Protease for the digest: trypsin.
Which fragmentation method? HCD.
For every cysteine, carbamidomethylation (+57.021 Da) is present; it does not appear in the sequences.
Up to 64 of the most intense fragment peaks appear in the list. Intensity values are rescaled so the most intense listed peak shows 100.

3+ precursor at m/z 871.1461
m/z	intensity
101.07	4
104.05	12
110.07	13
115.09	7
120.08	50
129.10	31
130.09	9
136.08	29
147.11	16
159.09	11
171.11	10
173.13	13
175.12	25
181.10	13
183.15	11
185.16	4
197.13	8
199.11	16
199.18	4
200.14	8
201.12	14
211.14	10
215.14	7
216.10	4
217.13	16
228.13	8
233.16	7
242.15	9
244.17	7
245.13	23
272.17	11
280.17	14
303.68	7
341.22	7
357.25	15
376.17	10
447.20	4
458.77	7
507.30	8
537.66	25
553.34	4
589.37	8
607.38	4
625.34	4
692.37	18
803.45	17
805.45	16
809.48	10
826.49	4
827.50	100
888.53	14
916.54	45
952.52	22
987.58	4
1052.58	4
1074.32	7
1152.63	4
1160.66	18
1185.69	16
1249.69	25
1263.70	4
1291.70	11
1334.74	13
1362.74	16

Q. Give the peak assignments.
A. {"147.11": "y1+ +K", "357.25": "y3+ +PL", "692.37": "y6+ +SM[Oxidation]T", "805.45": "y7+ +L", "952.52": "y8+ +F", "1152.63": "y10+ +TV", "1249.69": "y11+ +P", "625.34": "y11++", "803.45": "b7+", "916.54": "b8+ +L", "458.77": "b8++", "507.30": "b9++ +P", "1160.66": "b10+ +F", "1291.70": "b11+ +M", "1362.74": "b12+ +A", "129.10": "y1-H2O+", "130.09": "y1-NH3+", "987.58": "y9-CH4SO+", "1185.69": "y11-CH4SO+", "233.16": "a2+", "1263.70": "a11+", "1334.74": "a12+", "376.17": "internal-PFM", "447.20": "internal-PFMA", "104.05": "immonium M", "120.08": "immonium F"}

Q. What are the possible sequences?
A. LFRPAAFLPFMAPTVFLSM[Oxidation]TPLK, 99%